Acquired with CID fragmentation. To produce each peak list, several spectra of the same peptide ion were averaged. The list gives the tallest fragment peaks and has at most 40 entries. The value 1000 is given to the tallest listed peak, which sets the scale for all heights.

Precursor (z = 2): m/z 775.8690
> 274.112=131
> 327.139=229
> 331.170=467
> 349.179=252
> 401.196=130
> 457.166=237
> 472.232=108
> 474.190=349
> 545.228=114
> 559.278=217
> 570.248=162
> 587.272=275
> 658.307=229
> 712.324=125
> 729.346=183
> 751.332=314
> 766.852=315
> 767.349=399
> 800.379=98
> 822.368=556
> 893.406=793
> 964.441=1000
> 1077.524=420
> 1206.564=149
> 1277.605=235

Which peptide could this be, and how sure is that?
WSAELAAAC[Carbamidomethyl]EIW[Oxidation]K
Confidence: 0.99

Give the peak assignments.
349.18: y2
751.33: y5
822.37: y6
893.41: y7
964.44: y8
1077.52: y9
1206.56: y10
1277.61: y11
274.11: b2
474.19: b4
587.27: b5
658.31: b6
729.35: b7
800.38: b8
331.17: y2-H2O
327.14: b3-H2O
559.28: a5
766.85: p-H2O²⁺
767.35: p-NH3²⁺
401.20: internal SAEL

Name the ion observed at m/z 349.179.
m/z 349.179 is labelled y2, which refers to the last 2 residues (WK), charge 1+.